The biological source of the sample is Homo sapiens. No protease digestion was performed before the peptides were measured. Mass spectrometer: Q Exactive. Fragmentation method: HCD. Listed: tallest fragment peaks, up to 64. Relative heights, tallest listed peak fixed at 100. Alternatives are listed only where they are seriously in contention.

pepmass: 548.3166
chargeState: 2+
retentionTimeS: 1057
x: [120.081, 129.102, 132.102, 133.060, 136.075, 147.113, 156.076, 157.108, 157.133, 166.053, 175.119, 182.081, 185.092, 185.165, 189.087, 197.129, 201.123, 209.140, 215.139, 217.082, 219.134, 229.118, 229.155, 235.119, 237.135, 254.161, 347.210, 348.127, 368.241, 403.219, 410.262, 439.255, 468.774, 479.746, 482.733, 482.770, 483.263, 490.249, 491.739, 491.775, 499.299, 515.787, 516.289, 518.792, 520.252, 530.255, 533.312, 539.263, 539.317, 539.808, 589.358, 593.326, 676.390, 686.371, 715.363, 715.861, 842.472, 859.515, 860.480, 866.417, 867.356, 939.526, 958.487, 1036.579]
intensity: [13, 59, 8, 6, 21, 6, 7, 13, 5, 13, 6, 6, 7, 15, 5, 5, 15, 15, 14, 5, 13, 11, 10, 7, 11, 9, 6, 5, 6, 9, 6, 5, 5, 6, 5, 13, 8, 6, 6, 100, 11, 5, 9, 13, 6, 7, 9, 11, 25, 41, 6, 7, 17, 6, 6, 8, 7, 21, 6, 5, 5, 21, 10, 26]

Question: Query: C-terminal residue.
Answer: Leucine or isoleucine (L/I).

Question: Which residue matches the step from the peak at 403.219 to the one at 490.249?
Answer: Spacing 87.030 -> serine (S), residue mass 87.032.

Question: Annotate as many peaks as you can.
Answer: y1 at 132.102, y2-H2O at 201.123, y2 at 219.134, b2-NH3 at 237.135, b2 at 254.161, b6(2+) at 347.210, y4 at 403.219, b3 at 410.262, b8(2+) at 439.255, b9(2+) at 482.770, y5 at 490.249, parent-H2O(2+) at 539.317, parent-NH3(2+) at 539.808, b5-NH3 at 589.358, b6-NH3 at 676.390, y7 at 686.371, y8 at 842.472, b8-NH3 at 860.480, y9 at 939.526

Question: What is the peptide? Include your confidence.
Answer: RPRPVSPSSL 0.99

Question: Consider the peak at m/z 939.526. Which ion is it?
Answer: Assignment for m/z 939.526: y9, i.e. the last 9 residues (PRPVSPSSL), charge 1+.

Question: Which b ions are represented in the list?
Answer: b2, b3, b6, b8 and b9.